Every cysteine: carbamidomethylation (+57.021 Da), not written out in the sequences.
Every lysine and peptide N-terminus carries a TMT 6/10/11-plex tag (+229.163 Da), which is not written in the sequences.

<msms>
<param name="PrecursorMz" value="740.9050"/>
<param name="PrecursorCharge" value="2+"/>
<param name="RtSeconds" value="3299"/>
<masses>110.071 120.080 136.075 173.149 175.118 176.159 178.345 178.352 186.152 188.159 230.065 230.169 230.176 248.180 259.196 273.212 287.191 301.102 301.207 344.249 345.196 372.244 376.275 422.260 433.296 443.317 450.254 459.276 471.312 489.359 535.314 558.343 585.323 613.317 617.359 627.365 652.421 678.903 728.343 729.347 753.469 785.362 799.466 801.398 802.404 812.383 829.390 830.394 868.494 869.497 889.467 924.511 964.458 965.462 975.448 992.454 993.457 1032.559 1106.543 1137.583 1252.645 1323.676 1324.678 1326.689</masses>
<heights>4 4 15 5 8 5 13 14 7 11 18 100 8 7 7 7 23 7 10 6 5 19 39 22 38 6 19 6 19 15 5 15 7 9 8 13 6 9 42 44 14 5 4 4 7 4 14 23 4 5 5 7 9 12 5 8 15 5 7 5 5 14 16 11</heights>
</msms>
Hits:
* GYYDTYLK [99%]
Calculated mass: 1479.8015 Da | Share of listed intensity explained: 44% | Measured neutral mass: 1479.795 Da | Order taken from the database: none
Explained peaks: 136.075 -> imm(Y); 230.169 -> cleaved tag; 259.196 -> a1; 287.191 -> b1; 376.275 -> y1; 422.260 -> a2; 450.254 -> b2; 489.359 -> y2; 585.323 -> a3; 613.317 -> b3; 652.421 -> y3; 728.343 -> b4; 753.469 -> y4; 801.398 -> a5; 829.390 -> b5; 868.494 -> y5; 869.497 -> y5 isotope; 964.458 -> a6; 992.454 -> b6

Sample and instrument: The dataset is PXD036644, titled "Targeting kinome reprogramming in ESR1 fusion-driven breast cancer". Organisms in this study: Homo sapiens and Mus musculus. Experimental condition: material: patient-derived xenograft tumor; clinical group: ER-positive breast cancer; fraction: 05. For digestion, trypsin was used. Spectra were recorded on LTQ Orbitrap using HCD fragmentation.